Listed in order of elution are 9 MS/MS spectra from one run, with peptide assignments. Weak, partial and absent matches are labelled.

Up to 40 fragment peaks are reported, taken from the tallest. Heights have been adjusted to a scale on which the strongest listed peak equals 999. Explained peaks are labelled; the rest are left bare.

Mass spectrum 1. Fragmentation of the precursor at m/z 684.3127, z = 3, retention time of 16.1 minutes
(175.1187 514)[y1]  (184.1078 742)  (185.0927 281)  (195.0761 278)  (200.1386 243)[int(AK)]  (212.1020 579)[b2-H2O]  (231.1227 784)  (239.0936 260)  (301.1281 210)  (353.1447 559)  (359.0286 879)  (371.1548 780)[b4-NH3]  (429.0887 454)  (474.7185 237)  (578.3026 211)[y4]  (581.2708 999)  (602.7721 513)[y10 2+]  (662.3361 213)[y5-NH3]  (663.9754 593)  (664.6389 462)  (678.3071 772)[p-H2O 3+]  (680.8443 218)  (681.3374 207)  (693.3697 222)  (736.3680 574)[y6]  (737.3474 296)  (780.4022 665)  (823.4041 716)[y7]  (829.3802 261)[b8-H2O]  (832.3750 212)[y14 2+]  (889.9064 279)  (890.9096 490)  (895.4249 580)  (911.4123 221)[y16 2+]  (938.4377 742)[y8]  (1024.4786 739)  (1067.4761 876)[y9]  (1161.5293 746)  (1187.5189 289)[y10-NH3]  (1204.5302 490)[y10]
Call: QTGTMEAKHEDSGTTK[Carbamyl]MR
Estimated confidence: highly likely, 85%

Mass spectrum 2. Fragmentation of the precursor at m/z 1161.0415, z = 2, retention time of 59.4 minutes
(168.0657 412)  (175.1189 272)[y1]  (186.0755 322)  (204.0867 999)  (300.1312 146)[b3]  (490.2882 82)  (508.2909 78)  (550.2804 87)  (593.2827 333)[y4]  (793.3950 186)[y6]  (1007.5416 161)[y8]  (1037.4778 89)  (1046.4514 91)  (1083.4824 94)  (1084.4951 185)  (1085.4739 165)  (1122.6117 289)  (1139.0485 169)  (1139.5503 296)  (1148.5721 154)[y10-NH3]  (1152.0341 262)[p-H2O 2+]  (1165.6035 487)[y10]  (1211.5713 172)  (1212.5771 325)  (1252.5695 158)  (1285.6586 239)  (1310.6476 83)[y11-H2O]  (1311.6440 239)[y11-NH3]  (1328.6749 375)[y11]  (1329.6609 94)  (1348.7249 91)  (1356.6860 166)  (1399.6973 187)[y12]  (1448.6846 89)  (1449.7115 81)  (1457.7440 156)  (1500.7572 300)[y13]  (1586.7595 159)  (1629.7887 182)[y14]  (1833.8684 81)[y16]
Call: NGQTSGFETAYGTTLTVSC[Carbamidomethyl]K[Carbamyl]R
Estimated confidence: highly likely, 85%

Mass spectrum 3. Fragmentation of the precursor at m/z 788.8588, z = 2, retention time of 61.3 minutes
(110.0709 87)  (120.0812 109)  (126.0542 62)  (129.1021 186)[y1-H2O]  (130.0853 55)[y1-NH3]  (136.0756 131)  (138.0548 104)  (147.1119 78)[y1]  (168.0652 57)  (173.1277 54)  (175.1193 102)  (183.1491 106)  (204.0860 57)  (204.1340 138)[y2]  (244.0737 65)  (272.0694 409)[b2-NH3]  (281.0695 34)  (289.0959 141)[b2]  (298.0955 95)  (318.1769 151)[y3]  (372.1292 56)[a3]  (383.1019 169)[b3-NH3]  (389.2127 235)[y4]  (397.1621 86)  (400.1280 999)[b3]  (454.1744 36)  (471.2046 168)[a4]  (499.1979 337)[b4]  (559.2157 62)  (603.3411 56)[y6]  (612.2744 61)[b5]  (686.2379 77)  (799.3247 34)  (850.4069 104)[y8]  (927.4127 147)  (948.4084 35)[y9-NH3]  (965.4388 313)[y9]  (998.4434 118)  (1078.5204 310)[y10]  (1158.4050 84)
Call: C[Carbamidomethyl]QQ[Ammonia-loss]VIDSC[Carbamidomethyl]TIANGK
Estimated confidence: more likely than not, 70%
Runners-up: C[Carbamidomethyl]Q[Ammonia-loss]QVIDSC[Carbamidomethyl]TIANGK (less likely, 5%)
The site of the modification is ambiguous.

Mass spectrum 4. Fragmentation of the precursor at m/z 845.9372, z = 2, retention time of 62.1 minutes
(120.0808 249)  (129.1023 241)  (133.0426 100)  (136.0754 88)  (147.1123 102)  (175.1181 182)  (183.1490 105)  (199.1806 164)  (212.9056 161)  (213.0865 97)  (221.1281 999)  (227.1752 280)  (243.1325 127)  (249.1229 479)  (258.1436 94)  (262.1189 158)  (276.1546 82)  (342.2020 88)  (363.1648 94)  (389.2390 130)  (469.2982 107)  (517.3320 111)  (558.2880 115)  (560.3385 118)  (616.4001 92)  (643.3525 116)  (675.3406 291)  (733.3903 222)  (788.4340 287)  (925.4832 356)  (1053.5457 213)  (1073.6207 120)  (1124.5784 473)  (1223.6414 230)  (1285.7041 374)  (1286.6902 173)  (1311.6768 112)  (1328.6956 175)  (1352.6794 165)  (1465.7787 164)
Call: unknown

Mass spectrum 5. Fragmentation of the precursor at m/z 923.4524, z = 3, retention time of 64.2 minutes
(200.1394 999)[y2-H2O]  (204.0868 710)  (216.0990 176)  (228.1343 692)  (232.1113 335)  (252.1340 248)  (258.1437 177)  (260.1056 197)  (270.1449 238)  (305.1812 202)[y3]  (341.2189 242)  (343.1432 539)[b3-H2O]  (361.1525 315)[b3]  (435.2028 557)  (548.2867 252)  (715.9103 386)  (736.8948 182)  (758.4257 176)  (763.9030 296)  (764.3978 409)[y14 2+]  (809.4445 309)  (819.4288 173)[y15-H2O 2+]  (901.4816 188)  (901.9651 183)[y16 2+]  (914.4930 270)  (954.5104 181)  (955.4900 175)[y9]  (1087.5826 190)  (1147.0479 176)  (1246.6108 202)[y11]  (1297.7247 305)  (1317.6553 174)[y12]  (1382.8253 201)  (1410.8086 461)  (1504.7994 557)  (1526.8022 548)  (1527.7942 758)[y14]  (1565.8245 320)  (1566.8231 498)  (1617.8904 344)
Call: VTC[Carbamidomethyl]VQSQYFQPLAYQHGDQ[Deamidated]VLSAK
Estimated confidence: about even, 55%
Runners-up: VTC[Carbamidomethyl]VQSQYFQPLAYQ[Deamidated]HGDQVLSAK (less likely, 30%)
The site of the modification is ambiguous.

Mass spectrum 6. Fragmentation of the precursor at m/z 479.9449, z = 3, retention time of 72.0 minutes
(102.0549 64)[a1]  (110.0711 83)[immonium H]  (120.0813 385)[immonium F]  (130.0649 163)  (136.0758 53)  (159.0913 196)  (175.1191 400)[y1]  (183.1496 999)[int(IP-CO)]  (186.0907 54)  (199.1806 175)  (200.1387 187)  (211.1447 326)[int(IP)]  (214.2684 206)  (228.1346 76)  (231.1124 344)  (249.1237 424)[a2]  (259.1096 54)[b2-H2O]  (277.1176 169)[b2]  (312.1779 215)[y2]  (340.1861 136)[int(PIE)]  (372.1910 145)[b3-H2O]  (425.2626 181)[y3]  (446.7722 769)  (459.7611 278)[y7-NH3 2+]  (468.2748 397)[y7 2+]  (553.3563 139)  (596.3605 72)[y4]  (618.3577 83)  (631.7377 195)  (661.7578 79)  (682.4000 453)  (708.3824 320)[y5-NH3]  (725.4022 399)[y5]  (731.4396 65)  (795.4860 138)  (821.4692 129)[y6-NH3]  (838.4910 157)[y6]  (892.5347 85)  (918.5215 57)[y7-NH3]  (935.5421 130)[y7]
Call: EFLIPIEK[Carbamyl]LHR
Estimated confidence: highly likely, 85%

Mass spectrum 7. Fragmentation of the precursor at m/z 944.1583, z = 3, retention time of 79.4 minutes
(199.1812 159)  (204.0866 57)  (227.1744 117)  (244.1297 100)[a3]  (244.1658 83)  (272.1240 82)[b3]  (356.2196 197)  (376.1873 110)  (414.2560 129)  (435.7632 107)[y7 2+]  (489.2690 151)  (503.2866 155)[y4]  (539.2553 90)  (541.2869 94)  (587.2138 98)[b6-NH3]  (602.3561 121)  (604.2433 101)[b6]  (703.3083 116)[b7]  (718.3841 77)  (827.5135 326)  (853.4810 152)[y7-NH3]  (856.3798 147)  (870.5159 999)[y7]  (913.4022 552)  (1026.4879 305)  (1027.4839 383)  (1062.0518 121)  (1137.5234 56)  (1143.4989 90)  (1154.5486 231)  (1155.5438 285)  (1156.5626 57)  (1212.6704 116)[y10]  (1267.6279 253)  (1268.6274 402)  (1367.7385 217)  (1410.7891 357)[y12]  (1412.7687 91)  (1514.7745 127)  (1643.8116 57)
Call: DGVSNMVISEIKM[Oxidation]PTGWVPVK[Carbamyl]QSLR
Estimated confidence: less likely, 35%

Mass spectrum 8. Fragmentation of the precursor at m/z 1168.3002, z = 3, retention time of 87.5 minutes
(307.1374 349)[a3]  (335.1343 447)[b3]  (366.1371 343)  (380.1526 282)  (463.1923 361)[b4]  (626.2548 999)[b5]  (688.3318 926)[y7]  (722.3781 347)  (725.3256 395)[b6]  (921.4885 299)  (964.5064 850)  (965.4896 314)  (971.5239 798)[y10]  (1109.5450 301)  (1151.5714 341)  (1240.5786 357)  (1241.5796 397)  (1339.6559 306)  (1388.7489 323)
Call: GNYQYVLAPNVIRLENEETLLVGILGNGANQK picked at isotope +3
Estimated confidence: about even, 40%
Runners-up: GNYQYVLAPNVIRLEN[Deamidated]EETLLVGILGNGANQK picked at isotope +2 (less likely, 10%); GNYQYVLAPN[Deamidated]VIRLENEETLLVGILGNGANQK picked at isotope +2 (less likely, 5%)
Either deamidation, or the instrument picked a heavier isotope.

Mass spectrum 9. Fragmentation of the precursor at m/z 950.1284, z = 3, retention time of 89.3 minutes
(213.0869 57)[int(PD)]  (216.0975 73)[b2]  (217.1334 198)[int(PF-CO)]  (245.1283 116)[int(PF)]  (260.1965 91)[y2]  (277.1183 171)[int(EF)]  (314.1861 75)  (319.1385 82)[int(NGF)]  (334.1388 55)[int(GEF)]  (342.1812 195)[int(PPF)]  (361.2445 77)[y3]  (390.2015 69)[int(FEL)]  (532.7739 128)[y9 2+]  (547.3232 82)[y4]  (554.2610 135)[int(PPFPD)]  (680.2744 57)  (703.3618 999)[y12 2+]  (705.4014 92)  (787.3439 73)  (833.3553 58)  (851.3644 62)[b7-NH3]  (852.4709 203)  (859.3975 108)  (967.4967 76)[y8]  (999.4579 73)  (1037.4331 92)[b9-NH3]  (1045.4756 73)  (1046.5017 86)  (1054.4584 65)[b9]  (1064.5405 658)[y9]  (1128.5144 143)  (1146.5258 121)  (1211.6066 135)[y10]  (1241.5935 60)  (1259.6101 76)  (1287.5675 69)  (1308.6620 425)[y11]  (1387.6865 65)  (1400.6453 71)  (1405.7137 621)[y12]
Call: SQNGFYK[Carbamyl]GEFELPPFPDFGTWTIK
Estimated confidence: highly likely, 90%

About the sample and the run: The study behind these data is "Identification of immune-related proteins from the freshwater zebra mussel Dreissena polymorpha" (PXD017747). Derived from Dreissena polymorpha. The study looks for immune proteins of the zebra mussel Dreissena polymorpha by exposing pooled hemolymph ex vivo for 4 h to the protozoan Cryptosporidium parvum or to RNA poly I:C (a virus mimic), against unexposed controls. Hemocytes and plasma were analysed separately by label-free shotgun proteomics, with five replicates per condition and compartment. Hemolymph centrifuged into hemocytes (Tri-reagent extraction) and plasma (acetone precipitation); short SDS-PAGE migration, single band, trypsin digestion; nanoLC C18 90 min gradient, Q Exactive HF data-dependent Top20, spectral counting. The peptides come from proteins digested with trypsin. The measurements were made on Q Exactive HF.